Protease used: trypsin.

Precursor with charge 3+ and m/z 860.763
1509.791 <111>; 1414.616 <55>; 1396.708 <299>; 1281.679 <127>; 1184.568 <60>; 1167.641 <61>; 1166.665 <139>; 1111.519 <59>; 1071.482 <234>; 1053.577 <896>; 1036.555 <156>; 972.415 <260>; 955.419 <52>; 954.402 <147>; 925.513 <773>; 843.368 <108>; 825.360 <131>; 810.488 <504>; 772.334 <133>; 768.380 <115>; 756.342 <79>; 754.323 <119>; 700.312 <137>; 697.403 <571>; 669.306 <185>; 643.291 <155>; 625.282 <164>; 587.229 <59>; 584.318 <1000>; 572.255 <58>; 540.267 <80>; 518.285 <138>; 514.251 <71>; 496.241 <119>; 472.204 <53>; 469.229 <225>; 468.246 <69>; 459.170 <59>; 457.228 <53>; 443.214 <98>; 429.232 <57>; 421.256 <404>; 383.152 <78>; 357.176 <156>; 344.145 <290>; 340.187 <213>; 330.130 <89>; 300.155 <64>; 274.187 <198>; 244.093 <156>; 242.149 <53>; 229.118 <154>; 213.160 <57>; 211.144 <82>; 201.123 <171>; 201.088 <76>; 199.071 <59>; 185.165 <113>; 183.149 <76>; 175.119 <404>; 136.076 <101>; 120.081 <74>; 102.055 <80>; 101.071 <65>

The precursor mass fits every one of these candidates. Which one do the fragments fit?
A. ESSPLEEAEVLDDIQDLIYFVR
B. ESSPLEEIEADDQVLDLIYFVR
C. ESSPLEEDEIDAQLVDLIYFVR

ESSPLEEAEVLDDIQDLIYFVR, candidate A. Counting the matched b and y ions gives 20 for A, 10 for B and 10 for C.

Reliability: 0.99
What each peak is: 101.071 is imm Q; 102.055 is a1; 120.081 is imm F; 136.076 is imm Y; 175.119 is y1; 183.149 is internal-PL-CO; 185.165 is internal-VL-CO; 199.071 is b2-H2O; 201.088 is internal-EA; 201.123 is internal-EV-CO; 211.144 is internal-PL; 213.160 is internal-VL; 229.118 is internal-EV; 242.149 is internal-IQ; 244.093 is internal-QD; 274.187 is y2; 300.155 is internal-AEV; 330.130 is internal-EEA; 340.187 is internal-PLE; 344.145 is internal-LDD; 357.176 is internal-DIQ; 383.152 is b4-H2O; 421.256 is y3; 443.214 is internal-LEEA; 457.228 is internal-EVLD; 459.170 is internal-EEAE; 469.229 is internal-PLEE; 472.204 is internal-DDIQ; 496.241 is b5-H2O; 514.251 is b5; 518.285 is y8-H2O++; 540.267 is internal-PLEEA; 584.318 is y4; 625.282 is b6-H2O; 643.291 is b6; 669.306 is internal-PLEEAE; 697.403 is y5; 754.323 is b7-H2O; 772.334 is b7; 810.488 is y6; 825.360 is b8-H2O; 843.368 is b8; 925.513 is y7; 954.402 is b9-H2O; 972.415 is b9; 1036.555 is y8-NH3; 1053.577 is y8; 1071.482 is b10; 1166.665 is y9; 1184.568 is b11; 1281.679 is y10; 1396.708 is y11; 1414.616 is b13; 1509.791 is y12